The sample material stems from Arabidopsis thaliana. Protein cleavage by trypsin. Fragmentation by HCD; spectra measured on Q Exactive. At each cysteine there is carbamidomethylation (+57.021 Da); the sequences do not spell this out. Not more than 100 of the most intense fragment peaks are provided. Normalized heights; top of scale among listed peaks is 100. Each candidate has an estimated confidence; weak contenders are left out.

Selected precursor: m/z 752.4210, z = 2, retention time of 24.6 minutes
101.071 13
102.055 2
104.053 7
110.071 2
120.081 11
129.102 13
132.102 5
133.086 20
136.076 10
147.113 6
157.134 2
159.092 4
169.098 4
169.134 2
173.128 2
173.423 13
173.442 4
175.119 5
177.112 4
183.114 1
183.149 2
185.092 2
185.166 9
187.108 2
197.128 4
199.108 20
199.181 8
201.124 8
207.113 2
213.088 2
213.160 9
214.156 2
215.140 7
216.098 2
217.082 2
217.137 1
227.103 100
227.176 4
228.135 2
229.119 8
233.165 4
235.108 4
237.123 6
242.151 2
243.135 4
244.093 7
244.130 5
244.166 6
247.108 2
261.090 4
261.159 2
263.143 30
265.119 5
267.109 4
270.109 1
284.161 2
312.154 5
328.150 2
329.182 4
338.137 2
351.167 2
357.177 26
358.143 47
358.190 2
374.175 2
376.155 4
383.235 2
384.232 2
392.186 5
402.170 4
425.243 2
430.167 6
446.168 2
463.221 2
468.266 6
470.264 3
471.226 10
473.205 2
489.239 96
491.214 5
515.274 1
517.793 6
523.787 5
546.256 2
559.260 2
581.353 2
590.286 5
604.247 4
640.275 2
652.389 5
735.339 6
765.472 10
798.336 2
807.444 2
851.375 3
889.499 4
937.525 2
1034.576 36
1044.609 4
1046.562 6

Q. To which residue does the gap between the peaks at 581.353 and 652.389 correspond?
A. Difference 71.036, in line with alanine (A) (residue mass 71.037).

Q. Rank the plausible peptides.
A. LDQLPGDIAIGHVR - 99%

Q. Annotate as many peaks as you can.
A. immonium Q 101.07, immonium H 110.07, y1+ 175.12, a2+ 201.12, b2+ 229.12, a3+ 329.18, b3+ 357.18, y7++ 383.24, y4+ 468.27, b4+ 470.26, y10++ 517.79, y5+ 581.35, y6+ 652.39, y7+ 765.47, y9+ 937.53, y10+ 1034.58

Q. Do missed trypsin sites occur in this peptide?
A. None were missed.

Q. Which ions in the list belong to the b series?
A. b2, b3 and b4.

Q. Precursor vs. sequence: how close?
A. Taking 752.4175 as the calculated m/z, the error equals +4.6 ppm.

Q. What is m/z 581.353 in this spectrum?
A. m/z 581.353, ion y5+, the last 5 residues (IGHVR), charge 1+.